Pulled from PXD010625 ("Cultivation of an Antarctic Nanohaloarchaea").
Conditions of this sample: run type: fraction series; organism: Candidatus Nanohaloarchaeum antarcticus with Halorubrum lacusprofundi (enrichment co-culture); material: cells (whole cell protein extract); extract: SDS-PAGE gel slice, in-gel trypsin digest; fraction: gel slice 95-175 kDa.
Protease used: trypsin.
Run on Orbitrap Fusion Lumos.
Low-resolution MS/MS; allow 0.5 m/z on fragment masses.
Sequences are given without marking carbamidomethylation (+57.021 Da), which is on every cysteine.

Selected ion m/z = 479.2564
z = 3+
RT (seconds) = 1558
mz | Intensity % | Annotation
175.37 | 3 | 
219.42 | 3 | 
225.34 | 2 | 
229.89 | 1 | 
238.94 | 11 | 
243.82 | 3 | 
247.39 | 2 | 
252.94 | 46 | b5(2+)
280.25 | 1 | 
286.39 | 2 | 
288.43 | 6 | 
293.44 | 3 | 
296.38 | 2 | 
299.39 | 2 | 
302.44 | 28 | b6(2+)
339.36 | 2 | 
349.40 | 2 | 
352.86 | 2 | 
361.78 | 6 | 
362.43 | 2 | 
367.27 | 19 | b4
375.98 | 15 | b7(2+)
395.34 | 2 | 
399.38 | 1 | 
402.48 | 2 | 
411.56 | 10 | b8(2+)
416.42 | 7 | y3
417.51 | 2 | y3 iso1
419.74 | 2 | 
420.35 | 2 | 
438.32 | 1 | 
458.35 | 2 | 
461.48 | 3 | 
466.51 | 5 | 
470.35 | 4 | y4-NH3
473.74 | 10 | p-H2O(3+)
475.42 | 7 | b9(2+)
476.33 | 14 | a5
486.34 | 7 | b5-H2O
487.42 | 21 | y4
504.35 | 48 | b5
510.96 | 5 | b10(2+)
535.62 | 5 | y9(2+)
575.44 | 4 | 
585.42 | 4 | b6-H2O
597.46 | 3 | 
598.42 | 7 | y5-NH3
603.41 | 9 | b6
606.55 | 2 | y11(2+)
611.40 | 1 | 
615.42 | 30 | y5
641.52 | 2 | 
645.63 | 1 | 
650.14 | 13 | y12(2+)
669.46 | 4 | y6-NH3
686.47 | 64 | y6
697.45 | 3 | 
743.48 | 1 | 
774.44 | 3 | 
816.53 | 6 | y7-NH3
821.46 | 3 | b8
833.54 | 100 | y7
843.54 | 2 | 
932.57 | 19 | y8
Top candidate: HSAAHVFAQALQR [very strong, 99%]
Mods: none | Elemental formula: C63H98N22O17 | Theoretical neutral mass: 1434.7480 Da | Precursor mass error: -0.5 ppm | Residues the ladder does not order: L11-R13